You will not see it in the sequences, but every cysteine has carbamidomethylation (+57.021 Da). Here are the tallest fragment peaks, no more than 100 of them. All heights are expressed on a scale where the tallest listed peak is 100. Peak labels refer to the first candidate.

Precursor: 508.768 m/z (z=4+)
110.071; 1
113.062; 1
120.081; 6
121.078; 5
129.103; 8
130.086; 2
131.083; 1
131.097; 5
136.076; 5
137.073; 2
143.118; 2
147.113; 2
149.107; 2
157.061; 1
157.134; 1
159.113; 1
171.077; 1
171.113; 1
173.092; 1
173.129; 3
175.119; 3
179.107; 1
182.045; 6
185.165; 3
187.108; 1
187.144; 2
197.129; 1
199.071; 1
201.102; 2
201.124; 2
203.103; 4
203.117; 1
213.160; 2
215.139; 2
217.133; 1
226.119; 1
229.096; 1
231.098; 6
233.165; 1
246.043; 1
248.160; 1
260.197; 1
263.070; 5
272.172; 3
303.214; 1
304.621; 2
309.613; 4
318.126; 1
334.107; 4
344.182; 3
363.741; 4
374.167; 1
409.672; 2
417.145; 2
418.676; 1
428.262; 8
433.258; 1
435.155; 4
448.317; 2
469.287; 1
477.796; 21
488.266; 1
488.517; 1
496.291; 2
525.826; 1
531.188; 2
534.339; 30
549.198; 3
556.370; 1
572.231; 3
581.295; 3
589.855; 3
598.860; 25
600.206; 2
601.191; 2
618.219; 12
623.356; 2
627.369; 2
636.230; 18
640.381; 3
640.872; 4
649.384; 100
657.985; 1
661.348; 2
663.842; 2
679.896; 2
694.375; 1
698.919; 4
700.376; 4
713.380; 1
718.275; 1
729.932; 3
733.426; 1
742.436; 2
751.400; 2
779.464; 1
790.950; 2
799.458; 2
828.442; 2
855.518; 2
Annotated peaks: y1 (175.119), y2 (272.172), y4 (556.370), y6(2+) (363.741), y7 (855.518), y8(2+) (477.796), y9(2+) (534.339), y10(2+) (598.860), y11(2+) (649.384), y11(3+) (433.258), y12(2+) (698.919), y13(2+) (742.436), y14(2+) (799.458), b2 (263.070), b3 (334.107), b4 (435.155), b5 (549.198), b6 (636.230), y8-17(2+) (469.287), y9-17(2+) (525.826), y10-18(2+) (589.855), y11-18(2+) (640.381), y11-17(2+) (640.872), y13-18(2+) (733.426), b2-64 (199.071), b4-18 (417.145), b5-18 (531.188), b6-64 (572.231), b6-18 (618.219), b7-17 (718.275), internal AV-28 (143.118), internal SV-28 (159.113), internal AV (171.113), internal AT (173.092), internal VT-28 (173.129), internal LV-28 (185.165), internal SV (187.108), internal VT (201.124), internal TE-28 (203.103), internal LV (213.160), internal TE (231.098), internal TEL (344.182), internal ATNS (374.167)
Top candidate: DM[+15.9949]ATNSVTELVEAVKRPR
Confidence: 99%
Elemental formula: C84H146N26O30S
Share of listed intensity explained: 70%
Bonds covered: 14 of 17
Protein match: Phototropin-1 (PHOT1, O48963)
Location: 330-347
Organism: Arabidopsis thaliana

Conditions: Biological source: Arabidopsis thaliana. Experimental condition: material: aerial parts; treatment: wind 4 m/s for 5 min; genotype: MKK2-TurboID transgenic. MS/MS acquired on Orbitrap Fusion Lumos.